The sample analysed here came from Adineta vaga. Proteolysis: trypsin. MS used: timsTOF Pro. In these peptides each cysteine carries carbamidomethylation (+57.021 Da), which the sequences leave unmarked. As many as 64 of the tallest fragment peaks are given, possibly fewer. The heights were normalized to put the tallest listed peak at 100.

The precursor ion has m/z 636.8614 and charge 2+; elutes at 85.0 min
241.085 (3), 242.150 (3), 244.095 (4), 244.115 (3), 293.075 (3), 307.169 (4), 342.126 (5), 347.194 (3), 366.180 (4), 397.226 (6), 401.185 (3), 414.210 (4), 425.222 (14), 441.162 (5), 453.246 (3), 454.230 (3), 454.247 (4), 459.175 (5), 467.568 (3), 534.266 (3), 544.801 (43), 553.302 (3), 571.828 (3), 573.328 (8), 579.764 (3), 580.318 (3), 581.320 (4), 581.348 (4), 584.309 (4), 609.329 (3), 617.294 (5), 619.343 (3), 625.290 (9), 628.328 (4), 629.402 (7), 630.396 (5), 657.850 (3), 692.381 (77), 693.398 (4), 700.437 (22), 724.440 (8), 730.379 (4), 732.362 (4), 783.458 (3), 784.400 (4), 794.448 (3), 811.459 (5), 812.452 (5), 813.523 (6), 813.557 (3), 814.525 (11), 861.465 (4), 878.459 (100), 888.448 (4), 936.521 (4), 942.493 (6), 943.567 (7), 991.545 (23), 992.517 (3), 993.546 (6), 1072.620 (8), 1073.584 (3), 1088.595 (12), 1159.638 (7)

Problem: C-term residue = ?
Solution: K = lysine.

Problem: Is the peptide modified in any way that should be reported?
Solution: The answer is no.

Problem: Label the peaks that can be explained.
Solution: y3 = 425.222, y6 = 692.381, y7 = 878.459, y8 = 991.545, y9 = 1088.595, y9²⁺ = 544.801, y10 = 1159.638, y10²⁺ = 580.318, b5 = 581.348, PLW internal = 397.226, PLWG internal = 454.247

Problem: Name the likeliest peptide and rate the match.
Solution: IAPLWGPLFMK
Match confidence: 99%
Competing matches: none

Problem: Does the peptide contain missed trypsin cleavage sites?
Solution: Missed sites: 0.